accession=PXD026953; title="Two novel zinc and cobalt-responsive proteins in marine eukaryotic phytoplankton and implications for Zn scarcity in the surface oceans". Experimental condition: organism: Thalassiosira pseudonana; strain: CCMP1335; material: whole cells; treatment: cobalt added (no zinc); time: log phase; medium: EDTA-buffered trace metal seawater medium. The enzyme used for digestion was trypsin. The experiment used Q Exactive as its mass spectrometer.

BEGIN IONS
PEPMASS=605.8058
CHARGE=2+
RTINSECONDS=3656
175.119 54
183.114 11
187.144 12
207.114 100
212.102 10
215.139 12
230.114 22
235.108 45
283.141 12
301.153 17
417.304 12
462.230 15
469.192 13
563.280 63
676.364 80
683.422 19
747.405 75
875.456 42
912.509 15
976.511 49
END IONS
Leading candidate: SFTQALTESAR
Estimated confidence: secure
Mods: none
Formula: C51H83N15O19
Theoretical neutral mass: 1209.5990 Da
Explained intensity: 90%
Bond coverage: 7 of 10
Observed mass: 1209.597 Da
Residues whose order the peaks leave open: S1-F2, E8-A10
Fragment annotation: 175.12 is y1 | 187.14 is int LT-CO | 207.11 is a2 | 212.10 is int TQ-H2O | 215.14 is int LT | 230.11 is int TQ | 235.11 is b2 | 283.14 is int TQA-H2O | 301.15 is int TQA | 462.23 is y4 | 563.28 is y5 | 676.36 is y6 | 747.41 is y7 | 875.46 is y8 | 976.51 is y9